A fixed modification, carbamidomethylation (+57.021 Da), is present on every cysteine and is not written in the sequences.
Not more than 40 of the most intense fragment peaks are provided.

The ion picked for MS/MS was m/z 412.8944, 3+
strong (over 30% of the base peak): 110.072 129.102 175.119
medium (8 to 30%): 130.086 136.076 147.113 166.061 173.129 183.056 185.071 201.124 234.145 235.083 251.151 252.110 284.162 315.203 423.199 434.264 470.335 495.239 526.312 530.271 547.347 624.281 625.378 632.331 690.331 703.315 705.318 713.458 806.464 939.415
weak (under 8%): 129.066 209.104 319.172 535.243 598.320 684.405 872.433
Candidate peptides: {"NHSITHLSLSK": 0.99}
Modified residues: none | Formula: C53H89N17O17 | Intensity explained: 47% | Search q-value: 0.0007 | Measured neutral mass: 1235.661 Da | Order not shown by the fragments: N1-H2, S3-T5, S8-L9
Matched peaks: 147.113 is y1, 234.145 is y2, 434.264 is y4, 547.347 is y5, 684.405 is y6, 252.110 is b2, 690.331 is b6, 129.102 is y1-H2O, 130.086 is y1-NH3, 235.083 is b2-NH3, 872.433 is b8-H2O, 110.072 is imm(H)

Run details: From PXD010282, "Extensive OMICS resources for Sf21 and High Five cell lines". Species listed for the study: Spodoptera frugiperda and Trichoplusia ni. Recorded for this sample: strain: Sf21; material: cells; extract: tryptic peptides, high pH reversed-phase prefractionated; method: MaxQuant Andromeda peak list, HCD FTMS. For digestion, trypsin was used. Multiply charged fragments may be listed at their singly charged m/z, since the data were charge-deconvoluted.